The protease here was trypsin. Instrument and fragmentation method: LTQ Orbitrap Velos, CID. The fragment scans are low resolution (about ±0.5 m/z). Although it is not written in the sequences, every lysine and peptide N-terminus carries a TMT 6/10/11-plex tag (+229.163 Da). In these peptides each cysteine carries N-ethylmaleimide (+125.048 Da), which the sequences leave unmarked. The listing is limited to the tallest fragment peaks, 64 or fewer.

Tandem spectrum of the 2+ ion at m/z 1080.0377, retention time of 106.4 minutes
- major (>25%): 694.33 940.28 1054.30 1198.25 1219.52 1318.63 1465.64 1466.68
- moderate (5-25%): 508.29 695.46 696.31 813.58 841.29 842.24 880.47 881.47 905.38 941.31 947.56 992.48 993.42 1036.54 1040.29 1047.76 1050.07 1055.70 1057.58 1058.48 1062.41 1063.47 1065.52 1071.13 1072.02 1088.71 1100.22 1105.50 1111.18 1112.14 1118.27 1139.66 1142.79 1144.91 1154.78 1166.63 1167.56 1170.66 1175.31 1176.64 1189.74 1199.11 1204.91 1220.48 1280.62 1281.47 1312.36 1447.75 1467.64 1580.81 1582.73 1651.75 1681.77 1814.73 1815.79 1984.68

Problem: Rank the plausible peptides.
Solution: DYADFVNLSTNLVGMDR
Assignment confidence: 99%

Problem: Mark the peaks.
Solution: y8 at 905.38, y9 at 992.48, y10 at 1105.50, y11 at 1219.52, y12 at 1318.63, y13 at 1465.64, y14 at 1580.81, y15 at 1651.75, y16 at 1814.73, b2 at 508.29, b4 at 694.33, b5 at 841.29, b6 at 940.28, b7 at 1054.30, b8 at 1167.56, b12 at 1582.73, b13 at 1681.77, b16 at 1984.68, y13-18 at 1447.75, b7-18 at 1036.54, a5 at 813.58, a8 at 1139.66, p-18^2+ at 1071.13, b4 isotope at 695.46, b5 isotope at 842.24, b6 isotope at 941.31, y9 isotope at 993.42, y11 isotope at 1220.48, y13 isotope at 1466.68, y16 isotope at 1815.79

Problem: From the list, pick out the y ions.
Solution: y8, y9, y10, y11, y12, y13, y14, y15 and y16.

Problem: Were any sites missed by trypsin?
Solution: No.

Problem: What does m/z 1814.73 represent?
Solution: Peak m/z 1814.73 -> y16: the last 16 residues (YADFVNLSTNLVGMDR), charge 1+.

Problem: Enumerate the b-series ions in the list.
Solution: b2, b4, b5, b6, b7, b8, b12, b13 and b16.